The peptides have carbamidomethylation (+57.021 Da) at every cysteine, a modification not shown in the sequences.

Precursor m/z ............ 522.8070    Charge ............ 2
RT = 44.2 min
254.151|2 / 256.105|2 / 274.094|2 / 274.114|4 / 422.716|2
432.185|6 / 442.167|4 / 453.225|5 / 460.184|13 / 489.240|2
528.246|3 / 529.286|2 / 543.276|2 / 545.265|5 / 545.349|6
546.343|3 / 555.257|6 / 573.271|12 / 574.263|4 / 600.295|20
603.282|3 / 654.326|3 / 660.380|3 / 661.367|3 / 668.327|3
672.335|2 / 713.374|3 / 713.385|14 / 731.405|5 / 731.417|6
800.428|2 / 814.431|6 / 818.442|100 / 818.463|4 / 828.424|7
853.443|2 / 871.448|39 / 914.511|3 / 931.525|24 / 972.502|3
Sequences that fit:
- ILSADWIVK | 99%
Chemical formula: C50H81N11O13
Calculated monoisotopic mass: 1043.6015 Da
Precursor mass error: -2.0 ppm
Intensity explained: 51%
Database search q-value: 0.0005
Protein match: UDP-N-acetylmuramoylalanine--D-glutamate ligase (murD, A0A3M7LGJ2)
Location: 59-67
Species: Chryseobacterium nematophagum
Residues whose order the peaks leave open: W6-K9
Fragment assignments: y7 (818.44), y8 (931.53), y6-H2O (713.39), int SADW (460.18), y4 (545.35), y6 (731.41), b6-H2O (668.33), y5 (660.38), y8-NH3 (914.51), y7-H2O (800.43)

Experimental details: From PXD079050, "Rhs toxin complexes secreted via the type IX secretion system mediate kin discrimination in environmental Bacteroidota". Source species: Chryseobacterium nematophagum. Conditions of this sample: material: culture supernatant (secreted proteins); time: overnight culture; extract: TCA precipitation. Digestion was done with trypsin. Note that the instrument was timsTOF HT.